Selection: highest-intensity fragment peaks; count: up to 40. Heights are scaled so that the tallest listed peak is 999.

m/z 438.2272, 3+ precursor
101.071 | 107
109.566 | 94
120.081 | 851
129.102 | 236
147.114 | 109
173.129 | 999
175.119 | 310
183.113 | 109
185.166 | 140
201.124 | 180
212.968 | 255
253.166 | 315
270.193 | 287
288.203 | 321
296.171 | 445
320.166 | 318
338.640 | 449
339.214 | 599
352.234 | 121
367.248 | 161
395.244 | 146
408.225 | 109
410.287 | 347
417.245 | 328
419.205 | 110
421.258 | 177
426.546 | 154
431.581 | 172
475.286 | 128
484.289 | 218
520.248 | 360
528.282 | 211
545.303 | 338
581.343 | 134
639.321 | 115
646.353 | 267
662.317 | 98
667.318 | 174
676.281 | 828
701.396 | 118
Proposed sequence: FRDTFTQELR [99%]
Elemental formula: C58H89N17O18
Calculated monoisotopic mass: 1311.6571 Da
Mass error: +2.0 ppm
Matched intensity: 35%
Backbone bonds with an ion: 7 of 9
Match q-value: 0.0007
Fragment ions:
101.071  immonium Q
120.081  immonium F
175.119  y1
270.193  y2-H2O
288.203  y2
417.245  y3
419.205  b3
520.248  b4
528.282  y4-NH3
545.303  y4
639.321  a5
646.353  y5
667.318  b5

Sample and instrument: Origin (species): Bos taurus. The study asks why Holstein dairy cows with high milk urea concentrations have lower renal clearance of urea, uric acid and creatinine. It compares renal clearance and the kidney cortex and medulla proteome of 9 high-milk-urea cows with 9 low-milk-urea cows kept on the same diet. Sample details: strain: German Holstein; material: kidney cortex and medulla; medium: total mixed ration, 15% crude protein. Digestion was done with trypsin. Mass spectrometer used: Q Exactive HF.